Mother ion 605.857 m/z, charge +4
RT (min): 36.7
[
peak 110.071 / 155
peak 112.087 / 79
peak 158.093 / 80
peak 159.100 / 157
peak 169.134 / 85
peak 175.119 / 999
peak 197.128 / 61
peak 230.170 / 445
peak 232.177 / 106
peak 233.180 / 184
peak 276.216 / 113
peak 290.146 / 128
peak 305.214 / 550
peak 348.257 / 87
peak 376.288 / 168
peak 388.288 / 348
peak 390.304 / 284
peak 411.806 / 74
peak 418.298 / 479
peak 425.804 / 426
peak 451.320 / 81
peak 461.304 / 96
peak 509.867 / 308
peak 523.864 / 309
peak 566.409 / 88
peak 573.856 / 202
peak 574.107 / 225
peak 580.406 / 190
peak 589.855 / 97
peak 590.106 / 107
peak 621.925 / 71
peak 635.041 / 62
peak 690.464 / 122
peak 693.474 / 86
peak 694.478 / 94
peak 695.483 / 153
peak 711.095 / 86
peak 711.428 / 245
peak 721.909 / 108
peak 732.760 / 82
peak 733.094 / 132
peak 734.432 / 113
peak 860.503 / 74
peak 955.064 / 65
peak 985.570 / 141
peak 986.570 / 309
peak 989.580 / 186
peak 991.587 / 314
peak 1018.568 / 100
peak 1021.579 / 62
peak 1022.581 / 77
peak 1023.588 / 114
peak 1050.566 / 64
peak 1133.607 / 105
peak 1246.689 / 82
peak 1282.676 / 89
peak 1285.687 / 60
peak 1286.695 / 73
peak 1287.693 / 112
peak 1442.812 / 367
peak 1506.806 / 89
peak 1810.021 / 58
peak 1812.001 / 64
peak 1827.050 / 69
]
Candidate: (tmtpro)-IK(tmtpro)PVLM(ox)M(ox)NK(tmtpro)MDR
Est. probability: 45%
Also possible: (tmtpro)-IK(tmtpro)PVLMM(ox)NK(tmtpro)M(ox)DR - 30%; (tmtpro)-IK(tmtpro)PVLM(ox)MNK(tmtpro)M(ox)DR - 20%
Positional isomers that this scan does not fully resolve.
Protein match: Elongation factor 2 (EEF2, P13639)
Protein positions: 151-162
Measured neutral mass: 2419.399 Da
Assignments (top candidate): 112.09 is imm(R-NH3), 158.09 is y1-NH3, 175.12 is y1, 290.15 is y2, 305.21 is cleaved tag, 390.30 is a1, 418.30 is b1, 425.80 is b2²⁺, 523.86 is b4²⁺, 580.41 is b5²⁺, 589.86 is precursor-CH4SO⁴⁺, 590.11 is precursor-CH4SO⁴⁺ 13C, 711.10 is b10³⁺, 1050.57 is y6-CH4SO, 1506.81 is y10-CH4SO

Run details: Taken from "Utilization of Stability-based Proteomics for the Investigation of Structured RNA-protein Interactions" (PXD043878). Sample from Homo sapiens. Experimental condition: strain: LNCaP; material: nuclear lysate. The enzyme used for digestion was trypsin. Precursors were fragmented using HCD; instrument: Orbitrap Exploris 480.